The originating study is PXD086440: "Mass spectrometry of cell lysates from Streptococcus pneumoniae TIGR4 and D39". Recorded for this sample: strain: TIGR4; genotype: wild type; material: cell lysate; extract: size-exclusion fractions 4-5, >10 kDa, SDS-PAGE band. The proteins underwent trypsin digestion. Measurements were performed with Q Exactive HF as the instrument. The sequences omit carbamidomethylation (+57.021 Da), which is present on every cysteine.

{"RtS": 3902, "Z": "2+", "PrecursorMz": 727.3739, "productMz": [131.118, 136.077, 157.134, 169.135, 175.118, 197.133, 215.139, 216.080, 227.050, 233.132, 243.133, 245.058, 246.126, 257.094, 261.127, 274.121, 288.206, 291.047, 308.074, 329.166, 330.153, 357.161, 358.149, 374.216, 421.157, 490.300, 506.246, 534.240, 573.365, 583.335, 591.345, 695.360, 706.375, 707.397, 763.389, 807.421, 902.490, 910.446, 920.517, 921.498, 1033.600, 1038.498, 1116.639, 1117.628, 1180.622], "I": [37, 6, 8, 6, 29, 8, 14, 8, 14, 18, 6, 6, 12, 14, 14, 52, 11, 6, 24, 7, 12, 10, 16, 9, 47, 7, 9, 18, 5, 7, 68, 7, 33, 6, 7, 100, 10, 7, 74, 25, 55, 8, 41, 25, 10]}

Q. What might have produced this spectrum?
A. LCM[Oxidation]LLTDTTTIR
Estimated confidence: 99%

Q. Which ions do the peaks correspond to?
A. 175.118 = y1, 288.206 = y2, 490.300 = y4, 591.345 = y5, 706.375 = y6, 807.421 = y7, 920.517 = y8, 1033.600 = y9, 1180.622 = y10, 274.121 = b2, 421.157 = b3, 534.240 = b4, 902.490 = y8-18, 357.161 = b3-64, 246.126 = a2, 506.246 = a4, 215.139 = internal LT, 233.132 = internal M[Oxidation]L-28, 261.127 = internal M[Oxidation]L, 308.074 = internal CM[Oxidation]

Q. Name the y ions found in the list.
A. y1, y2, y4, y5, y6, y7, y8, y9 and y10.

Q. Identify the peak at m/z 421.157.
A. What appears at m/z 421.157 is b3, namely the first 3 residues (LCM), charge 1+.

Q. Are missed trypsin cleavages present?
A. No missed sites.

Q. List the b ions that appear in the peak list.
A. b2, b3 and b4.